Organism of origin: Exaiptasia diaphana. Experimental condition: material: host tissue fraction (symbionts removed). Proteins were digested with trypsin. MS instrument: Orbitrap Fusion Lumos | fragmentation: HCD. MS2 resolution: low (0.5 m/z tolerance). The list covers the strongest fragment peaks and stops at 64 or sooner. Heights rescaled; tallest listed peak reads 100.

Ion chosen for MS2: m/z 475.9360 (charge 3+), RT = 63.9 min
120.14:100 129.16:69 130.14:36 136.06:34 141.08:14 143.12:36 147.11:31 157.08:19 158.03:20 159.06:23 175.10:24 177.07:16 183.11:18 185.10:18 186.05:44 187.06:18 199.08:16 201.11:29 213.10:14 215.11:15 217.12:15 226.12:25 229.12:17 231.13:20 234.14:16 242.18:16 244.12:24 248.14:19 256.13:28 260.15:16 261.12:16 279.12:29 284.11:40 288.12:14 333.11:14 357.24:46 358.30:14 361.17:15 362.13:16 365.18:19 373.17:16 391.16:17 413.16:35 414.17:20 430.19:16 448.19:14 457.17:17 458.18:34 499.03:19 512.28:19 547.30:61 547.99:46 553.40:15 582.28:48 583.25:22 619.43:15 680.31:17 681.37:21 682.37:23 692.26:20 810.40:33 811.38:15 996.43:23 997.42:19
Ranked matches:
1. [+57.0215]-AGFPWEVPKPLK [medium]
Measured neutral mass: 1424.786 Da
Assigned peaks:
120.14 100 imm(F)
129.16 69 b1 or y1-18
130.14 36 unassigned
136.06 34 unassigned
141.08 14 unassigned
143.12 36 unassigned
147.11 31 y1
157.08 19 unassigned
158.03 20 a2
159.06 23 imm(W)
175.10 24 unassigned
177.07 16 unassigned
183.11 18 unassigned
185.10 18 unassigned
186.05 44 b2
187.06 18 unassigned
199.08 16 unassigned
201.11 29 unassigned
213.10 14 unassigned
215.11 15 unassigned
217.12 15 unassigned
226.12 25 unassigned
229.12 17 unassigned
231.13 20 unassigned
234.14 16 unassigned
242.18 16 y2-18
244.12 24 unassigned
248.14 19 unassigned
256.13 28 unassigned
260.15 16 y2
261.12 16 unassigned
279.12 29 unassigned
284.11 40 unassigned
288.12 14 unassigned
333.11 14 b3
357.24 46 y3
358.30 14 y3 isotope
361.17 15 unassigned
362.13 16 unassigned
365.18 19 unassigned
373.17 16 b6^2
391.16 17 unassigned
413.16 35 unassigned
414.17 20 unassigned
430.19 16 b4
448.19 14 unassigned
457.17 17 unassigned
458.18 34 unassigned
499.03 19 y8^2
512.28 19 unassigned
547.30 61 y9^2
547.99 46 unassigned
553.40 15 unassigned
582.28 48 y5
583.25 22 y5 isotope
619.43 15 unassigned
680.31 17 unassigned
681.37 21 y6
682.37 23 unassigned
692.26 20 unassigned
810.40 33 y7
811.38 15 y7 isotope
996.43 23 y8
997.42 19 unassigned